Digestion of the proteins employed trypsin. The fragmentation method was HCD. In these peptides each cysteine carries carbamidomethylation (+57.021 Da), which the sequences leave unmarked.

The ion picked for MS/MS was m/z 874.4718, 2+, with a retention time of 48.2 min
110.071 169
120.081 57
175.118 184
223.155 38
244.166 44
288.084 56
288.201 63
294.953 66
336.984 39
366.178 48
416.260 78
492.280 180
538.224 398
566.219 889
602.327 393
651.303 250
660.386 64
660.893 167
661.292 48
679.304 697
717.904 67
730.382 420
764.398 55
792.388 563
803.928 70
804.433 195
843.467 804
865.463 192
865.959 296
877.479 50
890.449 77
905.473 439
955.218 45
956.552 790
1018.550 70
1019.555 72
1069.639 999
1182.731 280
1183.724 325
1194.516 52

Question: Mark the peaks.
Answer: 175.118 (y1) | 288.201 (y2) | 416.260 (y3) | 602.327 (y5) | 730.382 (y6) | 843.467 (y7) | 956.552 (y8) | 1069.639 (y9) | 1182.731 (y10) | 660.386 (y11^2) | 717.904 (y12^2) | 803.928 (y14^2) | 566.219 (b5) | 679.304 (b6) | 792.388 (b7) | 905.473 (b8) | 1018.550 (b9) | 661.292 (b6-18) | 538.224 (a5) | 651.303 (a6) | 877.479 (a8) | 865.463 (precursor-18^2) | 865.959 (precursor-17^2) | 288.084 (internal GDD) | 366.178 (internal DHL) | 110.071 (imm. H) | 1019.555 (b9 isotope) | 1183.724 (y10 isotope)

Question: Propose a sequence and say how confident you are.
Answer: (ac)-VGDDHLLLLQGEQLR - firm, 99%

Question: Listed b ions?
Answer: b5, b6, b7, b8 and b9.

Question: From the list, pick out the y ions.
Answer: y1, y2, y3, y5, y6, y7, y8, y9, y10, y11, y12 and y14.

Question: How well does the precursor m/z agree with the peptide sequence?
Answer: By calculation the m/z is 874.4705, which means an error of +1.5 ppm.